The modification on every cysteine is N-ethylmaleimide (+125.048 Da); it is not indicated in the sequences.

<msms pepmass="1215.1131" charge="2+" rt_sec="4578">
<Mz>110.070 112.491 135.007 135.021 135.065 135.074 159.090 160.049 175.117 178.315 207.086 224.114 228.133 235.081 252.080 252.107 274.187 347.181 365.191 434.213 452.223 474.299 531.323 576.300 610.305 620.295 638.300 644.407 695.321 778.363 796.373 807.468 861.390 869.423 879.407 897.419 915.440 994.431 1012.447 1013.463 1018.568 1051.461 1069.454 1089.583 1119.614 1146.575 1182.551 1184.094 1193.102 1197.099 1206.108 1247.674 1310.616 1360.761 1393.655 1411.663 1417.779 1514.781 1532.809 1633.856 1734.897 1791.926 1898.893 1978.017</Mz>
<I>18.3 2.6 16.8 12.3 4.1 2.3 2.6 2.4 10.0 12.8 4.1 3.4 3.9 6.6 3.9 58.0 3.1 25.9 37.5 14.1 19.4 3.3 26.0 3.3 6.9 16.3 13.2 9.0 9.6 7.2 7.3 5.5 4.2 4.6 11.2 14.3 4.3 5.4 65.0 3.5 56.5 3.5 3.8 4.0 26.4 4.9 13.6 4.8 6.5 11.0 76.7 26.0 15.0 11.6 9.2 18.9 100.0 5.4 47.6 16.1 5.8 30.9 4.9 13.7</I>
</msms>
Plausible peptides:
1) HNISWGTTN[Deamidated]GIQTPNYIGSLVR: secure
Elemental formula: C107H165N31O34; Calculated mass: 2428.2135 Da; Matched intensity: 90%; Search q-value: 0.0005; Observed mass: 2428.212 Da
Annotation: 1417.779 is y13, 1206.108 is prec-18^2, 1012.447 is b9, 252.107 is b2, 1018.568 is y9, 1532.809 is y14, 365.191 is b3, 1791.926 is y17, 1119.614 is y10, 531.323 is y5, 1247.674 is y11, 347.181 is b3-18, 452.223 is b4, 1411.663 is b13, 110.070 is imm(H), 620.295 is b5-18, 1633.856 is y15, 1310.616 is b12, 897.419 is b8, 434.213 is b4-18, 1978.017 is y18, 1182.551 is b11, 638.300 is b5, 1360.761 is y12, 879.407 is b8-18, 175.117 is y1, 695.321 is b6, 1393.655 is b13-18, 644.407 is y6, 796.373 is b7, 778.363 is b7-18, 610.305 is a5, 235.081 is b2-17, 1734.897 is y16, 807.468 is y7, 994.431 is b9-18, 1514.781 is y14-18, 1898.893 is b17, 1146.575 is y21^2, 869.423 is a8, 1089.583 is y20^2, 228.133 is NI internal, 1069.454 is b10, 1013.463 is b19-17^2, 1051.461 is b10-18, 224.114 is a2, 474.299 is y4, 274.187 is y2, 159.090 is imm(W)

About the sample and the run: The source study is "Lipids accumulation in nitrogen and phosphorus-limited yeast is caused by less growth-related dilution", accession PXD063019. The study's record names Yarrowia lipolytica and Rhodotorula toruloides. Conditions of this sample: strain: IFO0880; material: cells; method: label-free data-dependent acquisition, Orbitrap Fusion Lumos. Digestion: trypsin. MS2 fragmentation method: HCD.